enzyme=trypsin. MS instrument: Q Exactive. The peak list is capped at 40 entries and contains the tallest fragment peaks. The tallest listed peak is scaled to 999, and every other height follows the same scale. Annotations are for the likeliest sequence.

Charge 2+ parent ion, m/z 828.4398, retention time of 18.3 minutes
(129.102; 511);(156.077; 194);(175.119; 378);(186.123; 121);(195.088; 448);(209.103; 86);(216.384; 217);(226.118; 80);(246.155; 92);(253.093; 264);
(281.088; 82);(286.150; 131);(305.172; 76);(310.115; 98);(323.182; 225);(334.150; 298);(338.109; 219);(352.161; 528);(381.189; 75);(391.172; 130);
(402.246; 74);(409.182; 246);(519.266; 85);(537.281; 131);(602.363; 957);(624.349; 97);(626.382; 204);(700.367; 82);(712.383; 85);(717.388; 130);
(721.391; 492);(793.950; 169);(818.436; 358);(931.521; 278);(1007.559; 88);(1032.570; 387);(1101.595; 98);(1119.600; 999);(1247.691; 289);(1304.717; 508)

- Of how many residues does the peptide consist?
  15 amino acid residues.

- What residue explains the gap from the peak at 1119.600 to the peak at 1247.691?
  For a gap of 128.091, the match is lysine (K), with residue mass 128.095.

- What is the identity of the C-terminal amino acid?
  R, that is, arginine.

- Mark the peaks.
  175.119  y1+
402.246  y3+
602.363  y5+
717.388  y6+
818.436  y7+
931.521  y8+
1032.570  y9+
1119.600  y10+
1247.691  y11+
624.349  y11++
1304.717  y12+
721.391  y13++
352.161  b3+
409.182  b4+
537.281  b5+
286.150  y2-NH3+
700.367  y6-NH3+
1101.595  y10-H2O+
712.383  y13-H2O++
334.150  b3-H2O+
391.172  b4-H2O+
519.266  b5-H2O+
381.189  a4+
186.123  internal GK
195.088  internal HG
253.093  internal DH
310.115  internal DHG
323.182  internal HGK

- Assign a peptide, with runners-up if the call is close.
  VDHGKSTLTDSLVQR
Match confidence: almost certain
Other contenders: none close

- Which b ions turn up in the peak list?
  b3, b4 and b5.

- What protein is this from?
  Elongation factor 2 (AA0117_g10212, A0A177DKK1, Alternaria alternata), residues 28 to 42 (other genes whose proteins hold it: 1).

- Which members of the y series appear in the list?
  y1, y3, y5, y6, y7, y8, y9, y10, y11, y12 and y13.

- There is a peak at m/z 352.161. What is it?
  That peak, m/z 352.161, is b3+: the first 3 residues (VDH), charge 1+.